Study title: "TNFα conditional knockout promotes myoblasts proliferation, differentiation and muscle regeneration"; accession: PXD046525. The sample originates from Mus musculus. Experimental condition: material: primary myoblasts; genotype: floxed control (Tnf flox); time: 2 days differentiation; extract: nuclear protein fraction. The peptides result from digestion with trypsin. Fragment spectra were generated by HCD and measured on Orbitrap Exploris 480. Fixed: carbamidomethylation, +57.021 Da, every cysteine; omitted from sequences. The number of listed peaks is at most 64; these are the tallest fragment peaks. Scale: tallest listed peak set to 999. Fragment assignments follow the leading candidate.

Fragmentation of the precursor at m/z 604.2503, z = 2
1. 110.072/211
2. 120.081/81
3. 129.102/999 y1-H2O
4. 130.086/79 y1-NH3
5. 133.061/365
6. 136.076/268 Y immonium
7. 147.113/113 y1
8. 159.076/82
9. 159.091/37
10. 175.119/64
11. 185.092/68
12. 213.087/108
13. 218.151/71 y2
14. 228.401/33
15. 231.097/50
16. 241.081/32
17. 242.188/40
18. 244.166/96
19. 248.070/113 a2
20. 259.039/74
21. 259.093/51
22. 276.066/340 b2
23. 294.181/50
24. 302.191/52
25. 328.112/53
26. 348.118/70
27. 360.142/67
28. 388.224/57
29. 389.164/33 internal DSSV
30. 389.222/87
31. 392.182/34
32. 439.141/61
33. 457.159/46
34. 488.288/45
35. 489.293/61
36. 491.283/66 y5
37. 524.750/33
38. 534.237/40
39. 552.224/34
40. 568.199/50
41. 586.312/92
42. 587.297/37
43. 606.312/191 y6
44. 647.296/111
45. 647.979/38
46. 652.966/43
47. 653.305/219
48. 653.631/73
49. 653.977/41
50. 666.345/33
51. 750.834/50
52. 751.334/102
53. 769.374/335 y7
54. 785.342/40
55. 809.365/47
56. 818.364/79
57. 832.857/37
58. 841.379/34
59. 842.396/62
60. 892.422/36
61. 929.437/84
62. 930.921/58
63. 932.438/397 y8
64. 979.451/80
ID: DCYYDSSVAK
Match confidence: near certain
Mods: only the fixed ones
Molecular formula: C51H74N12O20S
Matched intensity: 45%
Bonds covered: 6 of 9
Species: Mus musculus
Measured neutral mass: 1206.486 Da